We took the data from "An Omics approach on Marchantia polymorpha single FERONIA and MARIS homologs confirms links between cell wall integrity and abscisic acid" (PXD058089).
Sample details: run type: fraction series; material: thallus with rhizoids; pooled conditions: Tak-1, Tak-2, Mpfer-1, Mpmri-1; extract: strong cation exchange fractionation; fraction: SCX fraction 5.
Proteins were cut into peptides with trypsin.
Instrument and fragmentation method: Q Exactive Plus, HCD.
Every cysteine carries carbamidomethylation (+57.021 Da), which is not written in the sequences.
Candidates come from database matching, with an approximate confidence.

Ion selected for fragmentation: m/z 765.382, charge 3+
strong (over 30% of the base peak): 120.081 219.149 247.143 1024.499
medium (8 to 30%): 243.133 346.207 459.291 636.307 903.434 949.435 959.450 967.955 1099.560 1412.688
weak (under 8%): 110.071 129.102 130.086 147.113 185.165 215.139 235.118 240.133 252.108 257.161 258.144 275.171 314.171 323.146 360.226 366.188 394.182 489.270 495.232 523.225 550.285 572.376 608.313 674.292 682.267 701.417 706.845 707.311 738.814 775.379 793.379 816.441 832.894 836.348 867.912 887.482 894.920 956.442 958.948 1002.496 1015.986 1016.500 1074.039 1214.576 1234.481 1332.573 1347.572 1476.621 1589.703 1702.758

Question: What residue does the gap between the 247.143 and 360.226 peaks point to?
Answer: Between the peaks lies a gap of 113.083, matching leucine or isoleucine (L/I), for which the residue mass is 113.084.

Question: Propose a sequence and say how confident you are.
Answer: FVIEAANHPTDPDADEILAQK
Confidence in the match: almost certain

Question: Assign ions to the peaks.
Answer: y1 (147.113), y2 (275.171), y3 (346.207), y4 (459.291), y5 (572.376), y6 (701.417), y7 (816.441), y8 (887.482), y9 (1002.496), y10 (1099.560), y10^2+ (550.285), y11 (1214.576), y13 (1412.688), y13^2+ (706.845), y14^2+ (775.379), y16^2+ (867.912), y17^2+ (903.434), y18^2+ (967.955), y19^2+ (1024.499), y20^2+ (1074.039), b2 (247.143), b3 (360.226), b4 (489.270), y1-H2O (129.102), y1-NH3 (130.086), y2-H2O (257.161), y2-NH3 (258.144), y17-NH3^2+ (894.920), y18-H2O^2+ (958.948), y18-NH3^2+ (959.450), y19-NH3^2+ (1015.986), a2 (219.149), internal-IE-CO (215.139), internal-HP (235.118), internal-IE (243.133), internal-NH (252.108), internal-IEA (314.171), internal-ANH (323.146), internal-AANH (394.182), imm H (110.071), imm F (120.081)